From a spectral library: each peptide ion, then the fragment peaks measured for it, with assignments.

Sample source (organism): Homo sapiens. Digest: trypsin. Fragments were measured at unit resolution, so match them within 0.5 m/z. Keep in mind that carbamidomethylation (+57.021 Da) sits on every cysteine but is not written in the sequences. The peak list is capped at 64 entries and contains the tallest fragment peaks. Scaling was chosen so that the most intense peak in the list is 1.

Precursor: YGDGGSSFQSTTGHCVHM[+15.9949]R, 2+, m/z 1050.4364
494.32(0.06);567.49(0.02);571.20(0.03);598.31(0.02);606.29(0.02) [b7-H2O];633.30(0.02);
634.28(0.03);654.36(0.04);674.45(0.02);699.28(0.02);730.44(0.02);750.45(0.02);
767.60(0.02);773.38(0.04);782.36(0.02) [y13 2+];791.44(0.03);834.78(0.07);841.98(0.05);
848.51(0.05);851.30(0.17);855.52(0.06) [y6];874.64(0.07);883.15(0.22) [y16 2+];883.96(0.12);
908.50(0.07);912.57(0.07) [y7];931.52(0.06);949.51(0.09);963.76(0.08);986.35(0.11) [b10];
1009.22(0.30);1010.19(0.10);1014.71(0.15);1018.34(0.87);1019.10(1.00);1032.51(0.23);
1033.53(0.16);1087.44(0.04) [b11];1114.47(0.04) [y9];1138.48(0.02);1139.64(0.02);1153.72(0.03);
1162.21(0.02);1170.52(0.03) [b12-H2O];1177.90(0.02);1201.56(0.13) [y10];1202.62(0.03) [y10 iso1];1227.51(0.03) [b13-H2O];
1255.59(0.05);1265.83(0.03);1276.54(0.04);1291.51(0.02);1295.74(0.02);1312.48(0.03);
1329.70(0.06) [y11];1382.60(0.09) [b14];1476.64(0.06) [y12];1484.15(0.02);1500.68(0.03);1510.76(0.03);
1542.55(0.05) [b15];1559.56(0.02);1778.84(0.05) [b17];1926.88(0.03)
Chance of being right: 99%